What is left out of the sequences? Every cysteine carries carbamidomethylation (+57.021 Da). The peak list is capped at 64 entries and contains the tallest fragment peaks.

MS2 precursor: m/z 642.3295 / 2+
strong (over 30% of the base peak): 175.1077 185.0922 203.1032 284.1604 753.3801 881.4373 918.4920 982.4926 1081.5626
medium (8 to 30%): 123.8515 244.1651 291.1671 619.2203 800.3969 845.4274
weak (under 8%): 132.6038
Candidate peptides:
1) TTVTQTM[Oxidation]TLSGK (confidence 90%)
Mass error: +0.5 ppm
Intensity explained: 87%
Backbone bonds with an ion: 5 of 11
Assigned peaks:
  175.1077 a2
  185.0922 b2-H2O
  203.1032 b2
  284.1604 b3-H2O
  291.1671 y3
  753.3801 y7
  881.4373 y8
  918.4920 y9-CH4SO
  982.4926 y9
  1081.5626 y10

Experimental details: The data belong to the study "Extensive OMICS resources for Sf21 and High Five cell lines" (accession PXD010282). Species listed for the study: Spodoptera frugiperda and Trichoplusia ni. Conditions of this sample: strain: High Five; material: cells; extract: tryptic peptides, high pH reversed-phase prefractionated; method: MaxQuant Andromeda peak list, HCD FTMS. Proteolysis: trypsin. Multiply charged fragments may be listed at their singly charged m/z, since the data were charge-deconvoluted.